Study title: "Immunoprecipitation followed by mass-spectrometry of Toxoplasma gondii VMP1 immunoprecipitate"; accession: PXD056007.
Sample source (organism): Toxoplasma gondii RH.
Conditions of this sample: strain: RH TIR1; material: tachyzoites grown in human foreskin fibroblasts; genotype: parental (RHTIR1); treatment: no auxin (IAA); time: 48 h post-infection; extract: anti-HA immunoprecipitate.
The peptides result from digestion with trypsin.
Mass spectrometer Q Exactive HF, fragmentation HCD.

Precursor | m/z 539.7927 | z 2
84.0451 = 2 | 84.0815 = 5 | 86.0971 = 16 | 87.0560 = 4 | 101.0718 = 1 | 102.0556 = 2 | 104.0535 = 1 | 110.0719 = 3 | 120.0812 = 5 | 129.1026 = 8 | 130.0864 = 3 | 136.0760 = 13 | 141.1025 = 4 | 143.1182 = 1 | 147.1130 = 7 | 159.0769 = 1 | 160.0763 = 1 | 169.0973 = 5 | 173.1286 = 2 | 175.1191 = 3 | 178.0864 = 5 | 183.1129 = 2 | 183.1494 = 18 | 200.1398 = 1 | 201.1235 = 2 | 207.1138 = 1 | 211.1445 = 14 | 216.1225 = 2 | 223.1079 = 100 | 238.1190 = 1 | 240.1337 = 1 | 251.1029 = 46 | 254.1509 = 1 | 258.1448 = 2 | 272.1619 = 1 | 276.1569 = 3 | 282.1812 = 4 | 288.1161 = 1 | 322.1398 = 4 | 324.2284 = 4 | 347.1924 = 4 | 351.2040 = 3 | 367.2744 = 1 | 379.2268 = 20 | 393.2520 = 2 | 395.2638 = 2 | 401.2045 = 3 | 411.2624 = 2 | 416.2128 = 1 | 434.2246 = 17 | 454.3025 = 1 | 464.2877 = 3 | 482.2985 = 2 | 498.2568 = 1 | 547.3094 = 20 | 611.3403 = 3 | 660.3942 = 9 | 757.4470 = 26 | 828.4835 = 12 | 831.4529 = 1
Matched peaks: 147.1130 y1; 276.1569 y2; 347.1924 y3; 434.2246 y4; 547.3094 y5; 660.3942 y6; 757.4470 y7; 379.2268 y7^2; 828.4835 y8; 251.1029 b2; 322.1398 b3; 129.1026 y1-H2O; 130.0864 y1-NH3; 258.1448 y2-H2O; 416.2128 y4-H2O; 223.1079 a2; 141.1025 internal AP-CO; 159.0769 internal SA; 169.0973 internal AP; 173.1286 internal IS-CO; 183.1129 internal IS-H2O; 183.1494 internal PI-CO; 201.1235 internal IS; 211.1445 internal PI; 254.1509 internal ISA-H2O; 272.1619 internal ISA; 282.1812 internal API; 324.2284 internal PII; 395.2638 internal APII; 401.2045 internal ISAE; 411.2624 internal PIIS; 482.2985 internal PIISA; 611.3403 internal PIISAE; 84.0451 imm. E-H2O; 84.0815 imm. K-NH3; 86.0971 imm. L/I; 102.0556 imm. E; 136.0760 imm. Y
Proposed peptide: SYAPIISAEK (99%)
Elemental formula: C49H79N11O16; Intensity explained: 90%; Bond coverage: 8 of 9; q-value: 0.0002; Neutral mass: 1077.571 Da